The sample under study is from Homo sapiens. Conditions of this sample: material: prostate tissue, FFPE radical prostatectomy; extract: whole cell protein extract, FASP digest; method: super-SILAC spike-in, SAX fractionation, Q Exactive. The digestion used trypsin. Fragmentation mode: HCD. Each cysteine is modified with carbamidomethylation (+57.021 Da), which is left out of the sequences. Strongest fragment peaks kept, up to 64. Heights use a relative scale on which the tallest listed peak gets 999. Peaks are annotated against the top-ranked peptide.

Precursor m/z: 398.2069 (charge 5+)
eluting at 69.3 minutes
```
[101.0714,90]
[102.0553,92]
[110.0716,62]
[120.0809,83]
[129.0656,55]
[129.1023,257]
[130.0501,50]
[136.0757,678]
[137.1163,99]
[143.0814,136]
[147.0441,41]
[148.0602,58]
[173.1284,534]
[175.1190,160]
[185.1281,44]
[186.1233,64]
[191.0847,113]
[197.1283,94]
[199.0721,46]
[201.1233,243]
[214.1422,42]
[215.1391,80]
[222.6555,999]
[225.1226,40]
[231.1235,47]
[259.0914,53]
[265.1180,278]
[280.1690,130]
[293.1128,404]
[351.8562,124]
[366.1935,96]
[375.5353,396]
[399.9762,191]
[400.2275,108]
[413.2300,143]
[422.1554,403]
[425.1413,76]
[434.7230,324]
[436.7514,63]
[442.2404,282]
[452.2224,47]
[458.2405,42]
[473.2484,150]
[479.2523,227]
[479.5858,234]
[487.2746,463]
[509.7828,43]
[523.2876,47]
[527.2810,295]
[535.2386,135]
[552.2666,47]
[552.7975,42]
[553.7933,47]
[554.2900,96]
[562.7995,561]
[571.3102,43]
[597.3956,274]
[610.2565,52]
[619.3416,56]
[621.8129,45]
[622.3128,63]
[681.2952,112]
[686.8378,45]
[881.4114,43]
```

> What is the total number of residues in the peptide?
Peptide length = 17 residues.

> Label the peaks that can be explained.
ion	m/z
y1	175.1190
y3^2	222.6555
y4^2	280.1690
y6^2	366.1935
y7^2	434.7230
y9^2	527.2810
y9^3	351.8562
y10^2	562.7995
y10^3	375.5353
y11^2	619.3416
y11^3	413.2300
y12^3	442.2404
b2	293.1128
b3	422.1554
b4	535.2386
y3-NH3^2	214.1422
y10-H2O^2	553.7933
y10-NH3^2	554.2900
a2	265.1180
int(AG)	129.0656
int(SL-CO)	173.1284
int(LA)	185.1281
int(GK)	186.1233
int(SL)	201.1233
int(EE)	259.0914
int(HGDD)	425.1413
immonium Q	101.0714
immonium E	102.0553
immonium H	110.0716
immonium Y	136.0757

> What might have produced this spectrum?
#1 YEELQSLAGKHGDDLRR [firm, 99%]

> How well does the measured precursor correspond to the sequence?
Computed m/z 398.2057, giving +3.1 ppm error.

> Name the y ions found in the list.
y1, y3, y4, y6, y7, y9, y10, y11 and y12.

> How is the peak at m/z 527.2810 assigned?
The peak at m/z 527.2810 is y9^2: the last 9 residues (GKHGDDLRR), charge 2+.